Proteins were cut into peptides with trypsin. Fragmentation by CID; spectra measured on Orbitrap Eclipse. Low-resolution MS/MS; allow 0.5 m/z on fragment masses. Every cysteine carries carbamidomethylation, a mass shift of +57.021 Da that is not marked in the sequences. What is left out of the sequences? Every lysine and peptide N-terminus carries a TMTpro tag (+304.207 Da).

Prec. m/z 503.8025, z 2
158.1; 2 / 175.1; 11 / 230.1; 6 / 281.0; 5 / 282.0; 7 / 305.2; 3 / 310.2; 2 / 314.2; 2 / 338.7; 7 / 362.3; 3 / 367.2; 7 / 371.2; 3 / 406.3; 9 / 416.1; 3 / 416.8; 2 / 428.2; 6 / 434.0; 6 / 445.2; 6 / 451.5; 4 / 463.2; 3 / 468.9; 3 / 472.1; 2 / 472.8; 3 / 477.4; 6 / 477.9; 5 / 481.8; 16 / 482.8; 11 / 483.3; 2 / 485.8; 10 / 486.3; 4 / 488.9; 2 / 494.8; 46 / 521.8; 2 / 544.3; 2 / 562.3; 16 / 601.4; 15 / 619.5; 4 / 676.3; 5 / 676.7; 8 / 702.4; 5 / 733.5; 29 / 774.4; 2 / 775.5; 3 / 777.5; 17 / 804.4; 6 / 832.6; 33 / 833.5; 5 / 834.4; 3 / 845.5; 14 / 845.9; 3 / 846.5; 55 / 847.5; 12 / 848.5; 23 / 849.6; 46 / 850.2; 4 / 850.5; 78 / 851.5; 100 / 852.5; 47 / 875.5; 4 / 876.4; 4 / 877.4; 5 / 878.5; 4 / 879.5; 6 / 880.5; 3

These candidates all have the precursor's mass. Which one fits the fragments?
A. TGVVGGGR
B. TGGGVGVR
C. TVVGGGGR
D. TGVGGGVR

Option D.

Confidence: 99%
Peak annotations:
175.1 y1
601.4 y7
406.3 b1
562.3 b3
619.5 b4
733.5 b6
832.6 b7
494.8 precursor-H2O 2+
833.5 b7 13C